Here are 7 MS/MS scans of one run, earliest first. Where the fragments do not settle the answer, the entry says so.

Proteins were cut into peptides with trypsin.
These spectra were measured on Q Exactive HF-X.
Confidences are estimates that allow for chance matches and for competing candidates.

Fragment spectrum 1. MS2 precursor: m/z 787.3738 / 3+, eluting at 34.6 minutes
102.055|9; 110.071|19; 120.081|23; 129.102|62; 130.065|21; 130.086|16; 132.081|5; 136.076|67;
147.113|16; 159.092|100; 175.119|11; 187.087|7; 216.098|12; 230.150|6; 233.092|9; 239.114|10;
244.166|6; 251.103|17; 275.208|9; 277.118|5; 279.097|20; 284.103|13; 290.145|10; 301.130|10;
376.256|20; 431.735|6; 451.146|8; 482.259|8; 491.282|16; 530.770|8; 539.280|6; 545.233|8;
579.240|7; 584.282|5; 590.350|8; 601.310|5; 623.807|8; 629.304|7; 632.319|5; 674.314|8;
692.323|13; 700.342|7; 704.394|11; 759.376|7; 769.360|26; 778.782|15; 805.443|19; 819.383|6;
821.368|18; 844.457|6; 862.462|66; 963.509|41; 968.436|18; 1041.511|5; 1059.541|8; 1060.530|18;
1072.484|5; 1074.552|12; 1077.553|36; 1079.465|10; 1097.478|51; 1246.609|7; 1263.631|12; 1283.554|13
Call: YDGDKIEFEWNTGTNVDTKK
How sure: firm, 99%
Monoisotopic mass: 2359.0968 Da
Bond coverage: 17 of 19
Observed mass: 2359.100 Da
Ions assigned:
102.055|9 = imm(E); 110.071|19 = none; 120.081|23 = imm(F); 129.102|62 = y1-H2O; 130.065|21 = none; 130.086|16 = y1-NH3; 132.081|5 = none; 136.076|67 = imm(Y);
147.113|16 = y1; 159.092|100 = imm(W); 175.119|11 = none; 187.087|7 = none; 216.098|12 = int(NT); 230.150|6 = int(TK); 233.092|9 = none; 239.114|10 = none;
244.166|6 = none; 251.103|17 = a2; 275.208|9 = y2; 277.118|5 = int(EF); 279.097|20 = b2; 284.103|13 = none; 290.145|10 = none; 301.130|10 = int(WN);
376.256|20 = y3; 431.735|6 = y8²⁺; 451.146|8 = b4; 482.259|8 = y9²⁺; 491.282|16 = y4; 530.770|8 = y10-NH3²⁺; 539.280|6 = y10²⁺; 545.233|8 = none;
579.240|7 = b5; 584.282|5 = none; 590.350|8 = y5; 601.310|5 = none; 623.807|8 = y11-NH3²⁺; 629.304|7 = none; 632.319|5 = y11²⁺; 674.314|8 = b6-H2O;
692.323|13 = b6; 700.342|7 = none; 704.394|11 = y6; 759.376|7 = none; 769.360|26 = none; 778.782|15 = none; 805.443|19 = y7; 819.383|6 = none;
821.368|18 = b7; 844.457|6 = y8-H2O; 862.462|66 = y8; 963.509|41 = y9; 968.436|18 = b8; 1041.511|5 = y18²⁺; 1059.541|8 = y10-H2O; 1060.530|18 = y10-NH3;
1072.484|5 = none; 1074.552|12 = none; 1077.553|36 = y10; 1079.465|10 = b9-H2O; 1097.478|51 = b9; 1246.609|7 = y11-NH3; 1263.631|12 = y11; 1283.554|13 = b10

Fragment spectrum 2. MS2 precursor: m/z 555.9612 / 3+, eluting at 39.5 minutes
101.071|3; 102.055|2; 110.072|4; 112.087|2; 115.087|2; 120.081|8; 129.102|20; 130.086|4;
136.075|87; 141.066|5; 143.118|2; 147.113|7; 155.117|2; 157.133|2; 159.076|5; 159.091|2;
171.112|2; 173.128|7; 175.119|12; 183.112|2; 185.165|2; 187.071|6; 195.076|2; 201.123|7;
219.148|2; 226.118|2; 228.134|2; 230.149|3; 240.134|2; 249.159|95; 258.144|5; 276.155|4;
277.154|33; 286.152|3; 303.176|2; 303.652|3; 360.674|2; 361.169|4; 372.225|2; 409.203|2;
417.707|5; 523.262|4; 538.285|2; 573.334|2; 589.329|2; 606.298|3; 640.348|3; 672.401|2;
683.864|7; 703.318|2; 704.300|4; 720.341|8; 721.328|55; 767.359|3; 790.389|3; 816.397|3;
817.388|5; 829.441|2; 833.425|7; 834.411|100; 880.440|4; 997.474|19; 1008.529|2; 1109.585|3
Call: ADFIKEKLMTQADR
How sure: speculative, 35%
Not ruled out: something else (fair, 65%)
Observed mass: 1664.862 Da
Ions assigned:
101.071|3 = imm(Q); 102.055|2 = imm(E); 110.072|4 = none; 112.087|2 = imm(R-NH3); 115.087|2 = none; 120.081|8 = imm(F); 129.102|20 = none; 130.086|4 = none;
136.075|87 = none; 141.066|5 = none; 143.118|2 = none; 147.113|7 = none; 155.117|2 = none; 157.133|2 = none; 159.076|5 = a2; 159.091|2 = none;
171.112|2 = none; 173.128|7 = none; 175.119|12 = y1; 183.112|2 = none; 185.165|2 = none; 187.071|6 = b2; 195.076|2 = none; 201.123|7 = none;
219.148|2 = none; 226.118|2 = none; 228.134|2 = none; 230.149|3 = none; 240.134|2 = none; 249.159|95 = none; 258.144|5 = none; 276.155|4 = none;
277.154|33 = none; 286.152|3 = none; 303.176|2 = none; 303.652|3 = none; 360.674|2 = none; 361.169|4 = y6²⁺; 372.225|2 = none; 409.203|2 = y7-NH3²⁺;
417.707|5 = y7²⁺; 523.262|4 = none; 538.285|2 = none; 573.334|2 = none; 589.329|2 = none; 606.298|3 = none; 640.348|3 = none; 672.401|2 = none;
683.864|7 = none; 703.318|2 = y6-H2O; 704.300|4 = y6-NH3; 720.341|8 = none; 721.328|55 = y6; 767.359|3 = none; 790.389|3 = none; 816.397|3 = y7-H2O;
817.388|5 = y7-NH3; 829.441|2 = none; 833.425|7 = none; 834.411|100 = y7; 880.440|4 = none; 997.474|19 = none; 1008.529|2 = none; 1109.585|3 = none

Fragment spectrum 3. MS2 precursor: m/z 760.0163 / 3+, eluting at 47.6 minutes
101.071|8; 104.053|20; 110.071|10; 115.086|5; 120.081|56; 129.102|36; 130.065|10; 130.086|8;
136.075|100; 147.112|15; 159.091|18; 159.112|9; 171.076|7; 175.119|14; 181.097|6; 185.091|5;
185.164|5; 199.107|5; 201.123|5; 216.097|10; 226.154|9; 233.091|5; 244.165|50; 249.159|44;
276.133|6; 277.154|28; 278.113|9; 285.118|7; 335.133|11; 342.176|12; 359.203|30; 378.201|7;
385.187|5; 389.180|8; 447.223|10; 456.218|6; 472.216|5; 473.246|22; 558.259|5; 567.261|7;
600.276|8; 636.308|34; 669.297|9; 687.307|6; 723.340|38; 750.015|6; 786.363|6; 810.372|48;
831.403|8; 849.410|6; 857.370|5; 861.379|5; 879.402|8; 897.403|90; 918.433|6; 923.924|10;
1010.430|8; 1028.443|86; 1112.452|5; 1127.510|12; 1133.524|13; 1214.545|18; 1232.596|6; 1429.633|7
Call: LYTSPTWSQSVMSSSYNPSR
How sure: firm, 99%
Monoisotopic mass: 2277.0372 Da
Bond coverage: 13 of 19
Observed mass: 2277.027 Da
Ions assigned:
101.071|8 = imm(Q); 104.053|20 = imm(M); 110.071|10 = none; 115.086|5 = none; 120.081|56 = none; 129.102|36 = none; 130.065|10 = none; 130.086|8 = none;
136.075|100 = imm(Y); 147.112|15 = none; 159.091|18 = imm(W); 159.112|9 = none; 171.076|7 = none; 175.119|14 = y1; 181.097|6 = int(PT-H2O); 185.091|5 = int(SP);
185.164|5 = none; 199.107|5 = int(PT); 201.123|5 = none; 216.097|10 = int(SQ); 226.154|9 = none; 233.091|5 = none; 244.165|50 = none; 249.159|44 = a2;
276.133|6 = none; 277.154|28 = b2; 278.113|9 = int(YN); 285.118|7 = none; 335.133|11 = none; 342.176|12 = y3-NH3; 359.203|30 = y3; 378.201|7 = b3;
385.187|5 = int(PTW); 389.180|8 = none; 447.223|10 = b4-H2O; 456.218|6 = y4-NH3; 472.216|5 = int(SPTW); 473.246|22 = y4; 558.259|5 = none; 567.261|7 = none;
600.276|8 = int(PTWSQ); 636.308|34 = y5; 669.297|9 = none; 687.307|6 = int(PTWSQS); 723.340|38 = y6; 750.015|6 = none; 786.363|6 = none; 810.372|48 = y7;
831.403|8 = b7-H2O; 849.410|6 = b7; 857.370|5 = none; 861.379|5 = none; 879.402|8 = none; 897.403|90 = y8; 918.433|6 = b8-H2O; 923.924|10 = none;
1010.430|8 = y9-H2O; 1028.443|86 = y9; 1112.452|5 = none; 1127.510|12 = y10; 1133.524|13 = b10-H2O; 1214.545|18 = y11; 1232.596|6 = b11-H2O; 1429.633|7 = y13

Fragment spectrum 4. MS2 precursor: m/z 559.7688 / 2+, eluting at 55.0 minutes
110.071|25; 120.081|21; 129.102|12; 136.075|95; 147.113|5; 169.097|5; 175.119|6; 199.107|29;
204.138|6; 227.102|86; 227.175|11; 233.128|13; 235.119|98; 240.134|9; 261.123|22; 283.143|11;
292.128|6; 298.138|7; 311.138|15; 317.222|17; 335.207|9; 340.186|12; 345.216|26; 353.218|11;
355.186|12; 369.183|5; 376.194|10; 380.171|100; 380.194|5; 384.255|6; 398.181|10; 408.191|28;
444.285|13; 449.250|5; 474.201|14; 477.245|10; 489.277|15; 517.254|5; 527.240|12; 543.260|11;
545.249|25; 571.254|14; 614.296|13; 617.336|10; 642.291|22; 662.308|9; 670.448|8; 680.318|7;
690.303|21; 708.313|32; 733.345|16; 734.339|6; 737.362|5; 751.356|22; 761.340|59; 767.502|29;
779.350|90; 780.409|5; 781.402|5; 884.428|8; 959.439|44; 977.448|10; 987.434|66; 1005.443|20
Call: ELPHM(ox)QYGK
How sure: speculative, 25%
Not ruled out: something else (fair, 75%)
Observed mass: 1117.523 Da
Ions assigned:
110.071|25 = imm(H); 120.081|21 = none; 129.102|12 = y1-H2O; 136.075|95 = imm(Y); 147.113|5 = y1; 169.097|5 = none; 175.119|6 = none; 199.107|29 = none;
204.138|6 = none; 227.102|86 = none; 227.175|11 = none; 233.128|13 = none; 235.119|98 = none; 240.134|9 = none; 261.123|22 = none; 283.143|11 = none;
292.128|6 = none; 298.138|7 = none; 311.138|15 = none; 317.222|17 = none; 335.207|9 = none; 340.186|12 = b3; 345.216|26 = none; 353.218|11 = none;
355.186|12 = none; 369.183|5 = none; 376.194|10 = none; 380.171|100 = none; 380.194|5 = none; 384.255|6 = none; 398.181|10 = none; 408.191|28 = none;
444.285|13 = none; 449.250|5 = a4; 474.201|14 = none; 477.245|10 = b4; 489.277|15 = none; 517.254|5 = none; 527.240|12 = none; 543.260|11 = none;
545.249|25 = none; 571.254|14 = none; 614.296|13 = none; 617.336|10 = none; 642.291|22 = y5; 662.308|9 = none; 670.448|8 = none; 680.318|7 = none;
690.303|21 = none; 708.313|32 = none; 733.345|16 = none; 734.339|6 = none; 737.362|5 = none; 751.356|22 = none; 761.340|59 = none; 767.502|29 = none;
779.350|90 = y6; 780.409|5 = none; 781.402|5 = none; 884.428|8 = none; 959.439|44 = none; 977.448|10 = none; 987.434|66 = none; 1005.443|20 = none

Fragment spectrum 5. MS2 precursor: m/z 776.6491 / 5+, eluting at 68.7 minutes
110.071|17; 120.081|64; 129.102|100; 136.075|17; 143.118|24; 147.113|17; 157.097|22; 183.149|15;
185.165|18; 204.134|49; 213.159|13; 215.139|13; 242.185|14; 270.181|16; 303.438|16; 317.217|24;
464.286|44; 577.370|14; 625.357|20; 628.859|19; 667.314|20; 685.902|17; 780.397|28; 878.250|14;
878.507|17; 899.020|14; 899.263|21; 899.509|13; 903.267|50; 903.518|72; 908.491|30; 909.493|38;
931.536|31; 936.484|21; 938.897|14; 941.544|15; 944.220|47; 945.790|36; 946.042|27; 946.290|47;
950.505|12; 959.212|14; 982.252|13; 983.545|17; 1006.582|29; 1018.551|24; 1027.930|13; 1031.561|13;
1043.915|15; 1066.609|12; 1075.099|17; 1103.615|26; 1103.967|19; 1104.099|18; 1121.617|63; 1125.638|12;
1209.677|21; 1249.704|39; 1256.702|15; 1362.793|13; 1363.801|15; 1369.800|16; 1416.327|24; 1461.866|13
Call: VGITSINNHIPLSFNRPFLIAIVLKDTQSIIFLGK
How sure: good, 90%
Monoisotopic mass: 3878.2186 Da
Bond coverage: 15 of 34
Observed mass: 3878.209 Da
Ions assigned:
110.071|17 = imm(H); 120.081|64 = imm(F); 129.102|100 = a2; 136.075|17 = none; 143.118|24 = none; 147.113|17 = y1; 157.097|22 = b2; 183.149|15 = none;
185.165|18 = int(IV-CO); 204.134|49 = y2; 213.159|13 = int(IV); 215.139|13 = int(IT); 242.185|14 = a3; 270.181|16 = b3; 303.438|16 = none; 317.217|24 = y3;
464.286|44 = y4; 577.370|14 = y5; 625.357|20 = y11²⁺; 628.859|19 = none; 667.314|20 = none; 685.902|17 = none; 780.397|28 = none; 878.250|14 = none;
878.507|17 = none; 899.020|14 = none; 899.263|21 = none; 899.509|13 = none; 903.267|50 = none; 903.518|72 = none; 908.491|30 = a9; 909.493|38 = none;
931.536|31 = none; 936.484|21 = b9; 938.897|14 = none; 941.544|15 = none; 944.220|47 = y25³⁺; 945.790|36 = none; 946.042|27 = none; 946.290|47 = none;
950.505|12 = none; 959.212|14 = none; 982.252|13 = none; 983.545|17 = none; 1006.582|29 = y9; 1018.551|24 = none; 1027.930|13 = none; 1031.561|13 = b10-H2O;
1043.915|15 = none; 1066.609|12 = none; 1075.099|17 = none; 1103.615|26 = y29³⁺; 1103.967|19 = none; 1104.099|18 = none; 1121.617|63 = y10; 1125.638|12 = none;
1209.677|21 = b22²⁺; 1249.704|39 = y11; 1256.702|15 = none; 1362.793|13 = y12; 1363.801|15 = y12 M+1; 1369.800|16 = none; 1416.327|24 = none; 1461.866|13 = y13

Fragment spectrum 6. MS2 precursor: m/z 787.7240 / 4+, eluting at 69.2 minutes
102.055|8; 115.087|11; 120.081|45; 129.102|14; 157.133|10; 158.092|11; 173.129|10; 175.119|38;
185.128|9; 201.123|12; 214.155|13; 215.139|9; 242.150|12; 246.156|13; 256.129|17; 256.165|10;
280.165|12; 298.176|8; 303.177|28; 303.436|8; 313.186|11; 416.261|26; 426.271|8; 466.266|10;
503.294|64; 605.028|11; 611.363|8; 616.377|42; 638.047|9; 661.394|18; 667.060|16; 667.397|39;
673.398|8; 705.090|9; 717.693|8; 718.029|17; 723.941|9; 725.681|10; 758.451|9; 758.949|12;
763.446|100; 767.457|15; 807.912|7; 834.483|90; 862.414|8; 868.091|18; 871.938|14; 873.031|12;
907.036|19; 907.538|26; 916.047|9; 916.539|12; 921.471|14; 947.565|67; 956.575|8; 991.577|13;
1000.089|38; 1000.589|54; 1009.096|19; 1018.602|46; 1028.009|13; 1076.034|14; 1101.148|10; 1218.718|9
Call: QLALKNPNKNVILSPLSVSIALAFLSLGAR
How sure: firm, 99%
Monoisotopic mass: 3146.8543 Da
Bond coverage: 19 of 29
Observed mass: 3146.867 Da
Ions assigned:
102.055|8 = none; 115.087|11 = none; 120.081|45 = imm(F); 129.102|14 = none; 157.133|10 = int(LA-CO); 158.092|11 = y1-NH3; 173.129|10 = int(LS-CO); 175.119|38 = y1;
185.128|9 = int(LA); 201.123|12 = int(LS); 214.155|13 = a2; 215.139|9 = none; 242.150|12 = b2; 246.156|13 = y2; 256.129|17 = none; 256.165|10 = int(ALA);
280.165|12 = int(LSP-H2O); 298.176|8 = int(LSP); 303.177|28 = y3; 303.436|8 = none; 313.186|11 = b3; 416.261|26 = y4; 426.271|8 = b4; 466.266|10 = none;
503.294|64 = y5; 605.028|11 = none; 611.363|8 = none; 616.377|42 = y6; 638.047|9 = none; 661.394|18 = none; 667.060|16 = none; 667.397|39 = b12²⁺;
673.398|8 = none; 705.090|9 = none; 717.693|8 = none; 718.029|17 = none; 723.941|9 = b13²⁺; 725.681|10 = none; 758.451|9 = b14-H2O²⁺; 758.949|12 = b14-NH3²⁺;
763.446|100 = y7; 767.457|15 = b14²⁺; 807.912|7 = none; 834.483|90 = y8; 862.414|8 = none; 868.091|18 = none; 871.938|14 = none; 873.031|12 = none;
907.036|19 = b17-H2O²⁺; 907.538|26 = b17-NH3²⁺; 916.047|9 = b17²⁺; 916.539|12 = none; 921.471|14 = none; 947.565|67 = y9; 956.575|8 = b18-H2O²⁺; 991.577|13 = none;
1000.089|38 = b19-H2O²⁺; 1000.589|54 = y10-H2O; 1009.096|19 = b19²⁺; 1018.602|46 = y10; 1028.009|13 = none; 1076.034|14 = none; 1101.148|10 = b21²⁺; 1218.718|9 = y12

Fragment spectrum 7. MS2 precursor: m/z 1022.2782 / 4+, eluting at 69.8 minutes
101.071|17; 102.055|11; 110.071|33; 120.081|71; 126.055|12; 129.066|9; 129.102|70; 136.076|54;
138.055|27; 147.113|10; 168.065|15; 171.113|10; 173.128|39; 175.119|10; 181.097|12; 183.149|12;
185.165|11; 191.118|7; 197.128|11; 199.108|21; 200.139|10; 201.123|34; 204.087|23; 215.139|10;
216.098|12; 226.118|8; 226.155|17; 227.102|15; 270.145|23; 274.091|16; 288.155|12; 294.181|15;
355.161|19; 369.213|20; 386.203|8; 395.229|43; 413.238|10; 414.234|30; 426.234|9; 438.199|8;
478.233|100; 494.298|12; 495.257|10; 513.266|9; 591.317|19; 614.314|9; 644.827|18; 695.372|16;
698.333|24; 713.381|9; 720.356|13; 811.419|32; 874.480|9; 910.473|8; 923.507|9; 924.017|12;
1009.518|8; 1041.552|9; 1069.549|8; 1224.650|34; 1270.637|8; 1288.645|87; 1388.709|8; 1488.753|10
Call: SISVGSTVLDLNTVASNIADSELPTITVPEQTLEIPSM(ox)K
How sure: tentative, 60%
Not ruled out: something else (tentative, 40%)
Observed mass: 4085.084 Da
Ions assigned:
101.071|17 = imm(Q); 102.055|11 = imm(E); 110.071|33 = none; 120.081|71 = none; 126.055|12 = none; 129.066|9 = none; 129.102|70 = y1-H2O; 136.076|54 = none;
138.055|27 = none; 147.113|10 = y1; 168.065|15 = none; 171.113|10 = none; 173.128|39 = a2; 175.119|10 = none; 181.097|12 = none; 183.149|12 = none;
185.165|11 = none; 191.118|7 = none; 197.128|11 = none; 199.108|21 = none; 200.139|10 = none; 201.123|34 = b2; 204.087|23 = none; 215.139|10 = none;
216.098|12 = none; 226.118|8 = none; 226.155|17 = none; 227.102|15 = none; 270.145|23 = b3-H2O; 274.091|16 = none; 288.155|12 = b3; 294.181|15 = none;
355.161|19 = int(PEQ); 369.213|20 = b4-H2O; 386.203|8 = int(NTVA); 395.229|43 = none; 413.238|10 = int(PTIT); 414.234|30 = y4-CH4SO; 426.234|9 = b5-H2O; 438.199|8 = none;
478.233|100 = y4; 494.298|12 = none; 495.257|10 = none; 513.266|9 = b6-H2O; 591.317|19 = y5; 614.314|9 = b7-H2O; 644.827|18 = y11²⁺; 695.372|16 = none;
698.333|24 = int(PEQTLE); 713.381|9 = b8-H2O; 720.356|13 = y6; 811.419|32 = none; 874.480|9 = none; 910.473|8 = none; 923.507|9 = none; 924.017|12 = none;
1009.518|8 = none; 1041.552|9 = none; 1069.549|8 = none; 1224.650|34 = y11-CH4SO; 1270.637|8 = none; 1288.645|87 = y11; 1388.709|8 = none; 1488.753|10 = y13